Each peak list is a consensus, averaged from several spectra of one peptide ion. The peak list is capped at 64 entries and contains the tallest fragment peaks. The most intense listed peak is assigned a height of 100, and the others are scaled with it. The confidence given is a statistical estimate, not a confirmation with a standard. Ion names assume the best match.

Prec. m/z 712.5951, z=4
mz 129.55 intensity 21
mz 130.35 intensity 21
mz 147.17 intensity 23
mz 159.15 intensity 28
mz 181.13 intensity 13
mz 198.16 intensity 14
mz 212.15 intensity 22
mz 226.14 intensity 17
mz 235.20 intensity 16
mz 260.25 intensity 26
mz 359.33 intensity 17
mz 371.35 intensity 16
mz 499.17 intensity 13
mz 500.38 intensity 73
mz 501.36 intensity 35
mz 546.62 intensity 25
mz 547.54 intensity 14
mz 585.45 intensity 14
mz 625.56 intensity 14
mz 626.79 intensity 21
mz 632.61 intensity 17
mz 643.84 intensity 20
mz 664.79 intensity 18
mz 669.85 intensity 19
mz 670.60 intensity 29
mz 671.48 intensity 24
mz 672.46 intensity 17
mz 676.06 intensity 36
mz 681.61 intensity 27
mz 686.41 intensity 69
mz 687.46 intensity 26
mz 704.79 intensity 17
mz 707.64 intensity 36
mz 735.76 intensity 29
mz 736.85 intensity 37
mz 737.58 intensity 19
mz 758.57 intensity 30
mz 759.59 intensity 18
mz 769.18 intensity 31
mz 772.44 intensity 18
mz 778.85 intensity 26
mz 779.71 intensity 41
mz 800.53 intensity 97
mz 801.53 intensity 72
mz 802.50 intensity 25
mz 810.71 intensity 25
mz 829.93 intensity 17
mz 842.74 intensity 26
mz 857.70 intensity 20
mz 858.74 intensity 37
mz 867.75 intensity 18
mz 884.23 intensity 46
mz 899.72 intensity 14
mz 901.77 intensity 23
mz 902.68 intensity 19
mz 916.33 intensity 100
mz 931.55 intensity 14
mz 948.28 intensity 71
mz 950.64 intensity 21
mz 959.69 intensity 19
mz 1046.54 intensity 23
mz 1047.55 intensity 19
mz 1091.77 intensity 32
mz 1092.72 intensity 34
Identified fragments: y1 147.17 | y2 260.25 | y3 359.33 | y8 758.57 | y9 857.70 | y11 1091.77 | y11 2+ 546.62 | y13 2+ 669.85 | y14 2+ 735.76 | y15 2+ 778.85 | y18 2+ 901.77 | b3 371.35 | b4 500.38 | b5 686.41 | b6 800.53 | b7 931.55 | b8 1046.54 | a6 772.44 | immonium W 159.15 | b5 isotope 687.46 | y8 isotope 759.59 | b8 isotope 1047.55
Rank 1: RLTEWNMDSGTSMSC(cam)PHVSGIAAVIK
Posterior probability: 99%
Modified residues: carbamidomethylation on C15
Formula: C120H195N35O39S3
Monoisotopic mass: 2846.3514 Da
Matched intensity: 37%
Cleavages seen: 15 of 25
Order not shown by the fragments: R1-T3, S9-T11, S14-C15, P16-H17, S19-A23

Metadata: The sample comes from Zea mays. Tandem mass spectra were obtained by HCD. Expect fragment mass errors of up to 0.5 m/z.